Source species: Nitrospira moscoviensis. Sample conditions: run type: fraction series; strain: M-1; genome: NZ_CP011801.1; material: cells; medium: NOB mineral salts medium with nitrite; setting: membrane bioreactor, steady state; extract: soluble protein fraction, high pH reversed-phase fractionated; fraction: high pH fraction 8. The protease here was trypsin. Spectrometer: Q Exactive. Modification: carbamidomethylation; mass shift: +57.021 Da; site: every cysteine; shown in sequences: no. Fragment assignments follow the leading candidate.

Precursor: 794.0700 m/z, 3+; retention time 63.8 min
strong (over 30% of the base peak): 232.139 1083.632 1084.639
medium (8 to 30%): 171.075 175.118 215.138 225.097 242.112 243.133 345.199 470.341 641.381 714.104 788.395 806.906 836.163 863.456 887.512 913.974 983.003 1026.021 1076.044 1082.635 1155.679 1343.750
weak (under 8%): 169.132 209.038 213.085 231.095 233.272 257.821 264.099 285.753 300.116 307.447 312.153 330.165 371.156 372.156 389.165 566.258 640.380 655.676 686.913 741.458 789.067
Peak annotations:
mz,ion
175.118,y1
232.139,y2
806.906,y14^2
863.456,y15^2
913.974,y16^2
1026.021,y18^2
231.095,b2
330.165,b3
213.085,b2-H2O
312.153,b3-H2O
788.395,precursor-NH3^3
Interpretation: ETVSHTLGQFRDEGLIHIDGR, probability 90%
PTMs: none; Formula: C102H162N32O34; Monoisotopic mass: 2379.1931 Da; Cleavages seen: 7 of 20; Residues the ladder does not order: E1-T2, S4-H5, G8-D19